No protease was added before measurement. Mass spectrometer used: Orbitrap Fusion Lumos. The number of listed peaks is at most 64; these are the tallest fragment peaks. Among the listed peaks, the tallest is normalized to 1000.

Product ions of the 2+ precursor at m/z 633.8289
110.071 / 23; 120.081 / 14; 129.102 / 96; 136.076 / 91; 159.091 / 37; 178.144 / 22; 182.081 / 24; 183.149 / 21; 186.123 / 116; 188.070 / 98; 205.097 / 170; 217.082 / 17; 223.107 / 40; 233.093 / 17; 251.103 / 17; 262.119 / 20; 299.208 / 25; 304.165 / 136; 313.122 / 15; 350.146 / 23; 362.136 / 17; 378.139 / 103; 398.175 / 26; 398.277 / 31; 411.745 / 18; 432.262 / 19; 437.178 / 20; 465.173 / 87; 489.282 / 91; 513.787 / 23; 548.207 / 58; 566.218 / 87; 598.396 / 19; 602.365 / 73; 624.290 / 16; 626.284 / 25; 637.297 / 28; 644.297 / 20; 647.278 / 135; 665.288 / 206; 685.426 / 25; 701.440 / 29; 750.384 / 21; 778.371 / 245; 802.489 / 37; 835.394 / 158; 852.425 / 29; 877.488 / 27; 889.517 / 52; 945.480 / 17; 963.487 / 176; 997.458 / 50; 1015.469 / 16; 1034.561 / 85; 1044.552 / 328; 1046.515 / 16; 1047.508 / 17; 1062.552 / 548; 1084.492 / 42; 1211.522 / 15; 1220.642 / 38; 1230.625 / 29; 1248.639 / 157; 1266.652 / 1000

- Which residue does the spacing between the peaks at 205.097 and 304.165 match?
  Gap of 99.068 observed, consistent with residue mass 99.068 for valine (V).

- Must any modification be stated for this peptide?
  Yes, the peptide has cyclisation to pyroglutamate on the N-terminus.

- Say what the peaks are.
  immonium H (110.071), immonium W (159.091), GK internal (186.123), y1 (205.097), IGK internal (299.208), y2 (304.165), a3 (350.146), b3 (378.139), VIGK internal (398.277), y3 (432.262), a4 (437.178), b4 (465.173), y4 (489.282), y9++ (513.787), b5-H2O (548.207), b5 (566.218), y5 (602.365), a6 (637.297), b6-H2O (647.278), b6 (665.288), y6 (701.440), b7 (778.371), y7 (802.489), b8 (835.394), y8 (889.517), b9-H2O (945.480), b9 (963.487), a10 (1034.561), b10-H2O (1044.552), b10 (1062.552), precursor (1266.652)

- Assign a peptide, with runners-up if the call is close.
  1. (pyro)-QEHSTVIGKVW, confident, 99%

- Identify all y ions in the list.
  y1, y2, y3, y4, y5, y6, y7, y8 and y9.